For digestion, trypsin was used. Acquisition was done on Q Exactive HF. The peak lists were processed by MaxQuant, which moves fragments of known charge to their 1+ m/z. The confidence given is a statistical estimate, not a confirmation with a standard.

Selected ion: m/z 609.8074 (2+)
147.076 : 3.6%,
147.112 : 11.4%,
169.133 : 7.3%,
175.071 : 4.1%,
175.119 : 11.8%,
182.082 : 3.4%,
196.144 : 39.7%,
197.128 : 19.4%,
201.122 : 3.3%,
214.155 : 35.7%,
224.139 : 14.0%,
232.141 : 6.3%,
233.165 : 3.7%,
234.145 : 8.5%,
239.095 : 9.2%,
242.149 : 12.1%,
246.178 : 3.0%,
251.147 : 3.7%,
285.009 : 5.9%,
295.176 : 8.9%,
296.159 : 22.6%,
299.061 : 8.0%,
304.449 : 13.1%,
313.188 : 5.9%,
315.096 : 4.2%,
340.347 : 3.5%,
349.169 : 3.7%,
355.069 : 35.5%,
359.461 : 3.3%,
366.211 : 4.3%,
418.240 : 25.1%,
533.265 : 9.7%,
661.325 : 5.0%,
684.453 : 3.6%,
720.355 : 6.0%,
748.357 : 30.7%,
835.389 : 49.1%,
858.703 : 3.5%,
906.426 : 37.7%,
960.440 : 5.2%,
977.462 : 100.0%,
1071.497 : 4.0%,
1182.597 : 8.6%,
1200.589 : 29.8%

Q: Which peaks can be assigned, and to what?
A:
* 175.119 = y(1)
* 232.141 = y(2)
* 418.240 = y(4)
* 533.265 = y(5)
* 661.325 = y(6)
* 748.357 = y(7)
* 835.389 = y(8)
* 906.426 = y(9)
* 977.462 = y(10)
* 242.149 = b(2)
* 313.188 = b(3)
* 960.440 = y(10)-NH3
* 224.139 = b(2)-H2O
* 295.176 = b(3)-H2O
* 296.159 = b(3)-NH3
* 366.211 = b(4)-H2O
* 214.155 = a(2)
* 147.076 = internal SS-CO
* 175.071 = internal SS

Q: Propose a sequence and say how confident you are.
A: QIAASSQDSVGR (0.99)

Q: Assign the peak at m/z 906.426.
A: The annotation at m/z 906.426 is y(9), which stands for the last 9 residues (ASSQDSVGR), charge 1+.

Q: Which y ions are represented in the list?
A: y1, y2, y4, y5, y6, y7, y8, y9 and y10.